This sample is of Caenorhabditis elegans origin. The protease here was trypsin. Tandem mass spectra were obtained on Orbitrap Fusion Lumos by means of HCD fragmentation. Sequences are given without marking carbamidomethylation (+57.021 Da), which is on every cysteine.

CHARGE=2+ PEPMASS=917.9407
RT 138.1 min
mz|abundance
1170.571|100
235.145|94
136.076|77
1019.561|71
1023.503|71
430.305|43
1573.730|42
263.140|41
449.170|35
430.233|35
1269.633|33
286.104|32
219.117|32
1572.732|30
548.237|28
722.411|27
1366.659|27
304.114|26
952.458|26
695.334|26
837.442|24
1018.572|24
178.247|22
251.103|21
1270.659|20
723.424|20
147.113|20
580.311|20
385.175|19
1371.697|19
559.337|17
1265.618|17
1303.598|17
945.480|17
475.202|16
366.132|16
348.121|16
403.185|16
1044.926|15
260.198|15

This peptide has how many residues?
16 residues in total.

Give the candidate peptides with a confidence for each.
  VYSDTVFADDYEGLLK - very high

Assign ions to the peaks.
y10 (1170.571) | a2 (235.145) | imm Y (136.076) | y9 (1023.503) | y4 (430.305) | y14 isotope (1573.730) | b2 (263.140) | internal-FADD (449.170) | y11 (1269.633) | internal-SDT-H2O (286.104) | y14 (1572.732) | b5-H2O (548.237) | y6 (722.411) | internal-SDT (304.114) | y8 (952.458) | y7 (837.442) | internal-YS (251.103) | y1 (147.113) | y5 (559.337) | internal-YSD (366.132) | internal-YSD-H2O (348.121) | internal-SDTV (403.185) | y2 (260.198)

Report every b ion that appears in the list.
b2.

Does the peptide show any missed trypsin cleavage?
No, none.